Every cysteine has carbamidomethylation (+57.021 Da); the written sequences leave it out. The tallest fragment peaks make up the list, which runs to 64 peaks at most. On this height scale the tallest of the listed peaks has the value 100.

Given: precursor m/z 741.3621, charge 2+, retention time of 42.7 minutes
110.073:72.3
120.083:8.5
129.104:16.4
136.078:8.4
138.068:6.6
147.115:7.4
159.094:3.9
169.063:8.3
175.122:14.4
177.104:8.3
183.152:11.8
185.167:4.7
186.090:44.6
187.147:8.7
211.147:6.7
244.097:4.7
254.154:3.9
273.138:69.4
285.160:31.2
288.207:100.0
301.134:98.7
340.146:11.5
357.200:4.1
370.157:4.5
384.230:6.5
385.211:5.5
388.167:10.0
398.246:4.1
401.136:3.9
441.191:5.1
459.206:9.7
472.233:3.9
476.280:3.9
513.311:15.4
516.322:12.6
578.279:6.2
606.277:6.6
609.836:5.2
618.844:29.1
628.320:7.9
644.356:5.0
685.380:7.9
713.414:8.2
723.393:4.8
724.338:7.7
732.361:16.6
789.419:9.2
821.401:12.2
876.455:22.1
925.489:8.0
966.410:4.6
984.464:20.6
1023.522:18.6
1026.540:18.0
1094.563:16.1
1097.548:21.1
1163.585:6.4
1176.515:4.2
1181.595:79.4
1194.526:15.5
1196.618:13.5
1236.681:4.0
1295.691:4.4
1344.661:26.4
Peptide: HYSAFSGTDLDIR
ID confidence: 99%
Competing matches: none
Molecular formula: C65H96N18O22 | Share of listed intensity explained: 62% | Cleavages seen: 9 of 12 | Neutral mass: 1480.710 Da | Stretches of unproven order: G7-D9, L10-D11
Interpreted peaks:
110.07 → imm. H
120.08 → imm. F
136.08 → imm. Y
175.12 → y_1
273.14 → a_2
288.21 → y_2
301.13 → b_2
370.16 → b_3-H2O
388.17 → b_3
441.19 → b_4-H2O
459.21 → b_4
516.32 → y_4
578.28 → a_5
606.28 → b_5
732.36 → prec-H2O²⁺
789.42 → y_7
876.46 → y_8
966.41 → b_9
1023.52 → y_9
1094.56 → y_10
1163.59 → y_11-H2O
1176.52 → b_11-H2O
1181.60 → y_11
1194.53 → b_11
1344.66 → y_12

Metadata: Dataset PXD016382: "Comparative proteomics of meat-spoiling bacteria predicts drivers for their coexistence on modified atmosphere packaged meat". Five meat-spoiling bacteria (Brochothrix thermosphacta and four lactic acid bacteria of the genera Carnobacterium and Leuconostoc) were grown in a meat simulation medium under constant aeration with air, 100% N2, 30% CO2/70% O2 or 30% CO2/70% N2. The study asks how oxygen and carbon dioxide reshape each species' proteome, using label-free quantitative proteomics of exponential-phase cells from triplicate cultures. Experimental condition: material: bacterial cells; medium: meat simulation medium; time: exponential growth phase. Proteins were digested with trypsin. The mass spectrometer used was Q Exactive HF-X, with HCD as the fragmentation method.